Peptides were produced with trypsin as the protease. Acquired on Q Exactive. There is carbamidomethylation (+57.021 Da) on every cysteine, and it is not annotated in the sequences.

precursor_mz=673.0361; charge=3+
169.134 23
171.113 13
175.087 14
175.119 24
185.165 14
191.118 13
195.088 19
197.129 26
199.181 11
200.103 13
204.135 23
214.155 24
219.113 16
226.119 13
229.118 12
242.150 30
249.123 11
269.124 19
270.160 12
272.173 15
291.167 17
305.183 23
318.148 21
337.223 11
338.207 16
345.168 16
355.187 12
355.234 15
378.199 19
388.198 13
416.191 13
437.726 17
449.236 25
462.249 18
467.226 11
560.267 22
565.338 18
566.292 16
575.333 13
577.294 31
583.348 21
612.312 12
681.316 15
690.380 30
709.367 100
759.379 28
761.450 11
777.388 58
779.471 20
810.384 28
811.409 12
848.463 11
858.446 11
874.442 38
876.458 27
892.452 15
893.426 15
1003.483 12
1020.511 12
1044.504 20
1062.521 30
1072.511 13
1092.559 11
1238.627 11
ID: QILVEPVFAQW[Oxidation]IQASSGK (moderate, 70%); anything else (very low, 30%)
Precursor neutral mass: 2016.086 Da
Labelled peaks: y8-H2O (874.442); y6 (577.294); y7 (690.380); b2 (242.150); internal-PV (197.129); y5 (449.236); a2 (214.155); internal-PV-CO (169.134); y2 (204.135); y6-NH3 (560.267); b5 (583.348); b7 (779.471); y4 (378.199); b5-H2O (565.338); y3 (291.167); y8-H2O 2+ (437.726); b3-NH3 (338.207); internal-FA (219.113); y8 (892.452); b3 (355.234); internal-FA-CO (191.118); internal-AQ (200.103); y9 (1020.511); internal-VE (229.118); y9-NH3 (1003.483); b7-H2O (761.450); b3-H2O (337.223); y11 (1238.627)